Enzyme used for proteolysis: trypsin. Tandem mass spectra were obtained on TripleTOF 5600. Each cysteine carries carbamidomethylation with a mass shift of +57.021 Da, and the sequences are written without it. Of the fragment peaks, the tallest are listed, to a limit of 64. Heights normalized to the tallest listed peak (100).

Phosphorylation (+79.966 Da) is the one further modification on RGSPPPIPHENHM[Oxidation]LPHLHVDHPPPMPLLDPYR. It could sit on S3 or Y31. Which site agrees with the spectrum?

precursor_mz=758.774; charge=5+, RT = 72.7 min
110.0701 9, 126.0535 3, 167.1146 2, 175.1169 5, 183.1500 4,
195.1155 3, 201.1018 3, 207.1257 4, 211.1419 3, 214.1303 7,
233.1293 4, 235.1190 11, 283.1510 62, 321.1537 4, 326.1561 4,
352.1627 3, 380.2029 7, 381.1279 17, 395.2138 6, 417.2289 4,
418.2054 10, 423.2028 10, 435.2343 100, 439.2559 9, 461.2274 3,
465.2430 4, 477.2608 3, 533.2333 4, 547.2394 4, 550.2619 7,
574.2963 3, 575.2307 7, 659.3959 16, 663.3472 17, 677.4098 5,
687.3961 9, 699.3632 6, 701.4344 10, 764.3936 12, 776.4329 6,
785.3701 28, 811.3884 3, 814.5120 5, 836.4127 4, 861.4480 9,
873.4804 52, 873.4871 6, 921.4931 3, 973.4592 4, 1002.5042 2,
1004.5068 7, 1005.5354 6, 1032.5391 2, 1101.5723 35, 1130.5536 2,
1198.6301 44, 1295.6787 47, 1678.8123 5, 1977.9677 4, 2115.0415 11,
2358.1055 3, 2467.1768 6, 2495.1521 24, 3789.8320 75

S3 accounts for y3 at 435.2343, y7 at 873.4804 and y11 at 1295.6787, which Y31 cannot do. The modification is on S3: RGS[Phospho]PPPIPHENHM[Oxidation]LPHLHVDHPPPMPLLDPYR.

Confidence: 0.99
Peak annotations:
435.2343	y3
3789.8320	prec
283.1510	b3-H3PO4
873.4804	y7
1295.6787	y11
1198.6301	y10
1101.5723	y9
785.3701	b7
2495.1521	b21
381.1279	b3
663.3472	y5
235.1190	internal-PH
418.2054	y3-NH3
423.2028	internal-PPPM
687.3961	b7-H3PO4
110.0701	Imm-H
439.2559	internal-PLLD
1004.5068	y8
550.2619	y4
380.2029	b4-H3PO4
214.1303	b2
575.2307	b5
776.4329	y6
175.1169	y1
547.2394	a5
207.1257	internal-PH-CO
183.1500	internal-PI-CO
533.2333	y4-NH3
465.2430	internal-LHVD
321.1537	y2-NH3
352.1627	internal-HVD
574.2963	internal-PIPHE
921.4931	b9-H3PO4
477.2608	b5-H3PO4
211.1419	internal-PI
2358.1055	b20
1002.5042	y25+++
1130.5536	b20-H3PO4++